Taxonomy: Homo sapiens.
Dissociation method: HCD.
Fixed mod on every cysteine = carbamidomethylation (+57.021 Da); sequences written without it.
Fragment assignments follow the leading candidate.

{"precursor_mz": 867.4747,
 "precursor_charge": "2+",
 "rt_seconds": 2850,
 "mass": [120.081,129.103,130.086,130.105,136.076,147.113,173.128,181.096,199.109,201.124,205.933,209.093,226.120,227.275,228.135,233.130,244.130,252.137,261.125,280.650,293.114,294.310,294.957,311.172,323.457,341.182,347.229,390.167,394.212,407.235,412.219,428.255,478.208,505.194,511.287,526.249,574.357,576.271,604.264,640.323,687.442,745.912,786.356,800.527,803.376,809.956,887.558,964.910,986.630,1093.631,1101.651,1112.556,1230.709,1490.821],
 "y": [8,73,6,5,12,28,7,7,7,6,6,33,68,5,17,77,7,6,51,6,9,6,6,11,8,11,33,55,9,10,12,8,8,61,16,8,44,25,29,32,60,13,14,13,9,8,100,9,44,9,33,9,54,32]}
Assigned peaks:
147.113,y(1) +K
347.229,y(3) +TV
574.357,y(5) +NI
687.442,y(6) +I
800.527,y(7) +I
887.558,y(8) +S
986.630,y(9) +V
1101.651,y(10) +D
1490.821,y(13) +PYE
745.912,y(13)²⁺
809.956,y(14)²⁺ +K
244.130,b(2) +DK
341.182,b(3) +P
129.103,y(1)-H2O
130.086,y(1)-NH3
226.120,b(2)-H2O
173.128,internal-SI-CO
201.124,internal-SI
228.135,internal-IN
233.130,internal-PY-CO
261.125,internal-PY
293.114,internal-YE
390.167,internal-PYE
428.255,internal-SIIN
505.194,internal-PYED
604.264,internal-PYEDV
136.076,Y immonium
130.105,y(1)-H2O isotope
Leading candidate: DKPYEDVSIINITVK, 0.99
Calculated mass: 1732.9247 Da | Mass error: +5.8 ppm | Protein match: Peptidylprolyl isomerase domain and WD repeat-containing protein 1 (PPWD1, Q96BP3) | Position in protein: 632-646 | Observed mass: 1732.935 Da | Residues the ladder does not order: Y4-E5, N11-I12, T13-V14